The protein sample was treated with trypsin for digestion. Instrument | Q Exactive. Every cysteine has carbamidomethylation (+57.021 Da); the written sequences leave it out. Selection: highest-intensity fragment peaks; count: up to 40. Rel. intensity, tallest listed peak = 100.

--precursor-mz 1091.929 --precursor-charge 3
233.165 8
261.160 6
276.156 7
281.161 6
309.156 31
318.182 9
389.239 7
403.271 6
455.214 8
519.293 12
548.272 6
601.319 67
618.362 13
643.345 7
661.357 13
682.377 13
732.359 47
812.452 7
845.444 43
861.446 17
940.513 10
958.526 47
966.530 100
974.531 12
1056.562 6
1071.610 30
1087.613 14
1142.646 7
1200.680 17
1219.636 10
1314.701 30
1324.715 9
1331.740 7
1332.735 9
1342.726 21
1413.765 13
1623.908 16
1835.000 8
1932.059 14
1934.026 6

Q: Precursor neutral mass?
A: In daltons, 3272.765, from (m/z − 1.00728) × 3.

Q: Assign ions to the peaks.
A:
| m/z | ion |
|---|---|
| 233.17 | a2 |
| 261.16 | b2 |
| 276.16 | y2 |
| 309.16 | PPN internal |
| 318.18 | b3 |
| 389.24 | y3 |
| 455.21 | PDIE internal |
| 519.29 | PPNPL internal |
| 601.32 | y5 |
| 618.36 | PPNPLV internal |
| 643.35 | b6-H2O |
| 661.36 | b6 |
| 732.36 | y6 |
| 812.45 | y14²⁺ |
| 845.44 | b8 |
| 940.51 | b9-H2O |
| 958.53 | b9 |
| 966.53 | y17²⁺ |
| 1071.61 | b10 |
| 1142.65 | b11 |
| 1314.70 | y11 |
| 1324.72 | b13-H2O |
| 1342.73 | b13 |
| 1413.77 | y12 |
| 1623.91 | y14 |
| 1835.00 | y16 |
| 1932.06 | y17 |

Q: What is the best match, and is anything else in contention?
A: FIGITEPSIIAAEPPNPLVNELIIMPDIEK
Confidence in the match: 99%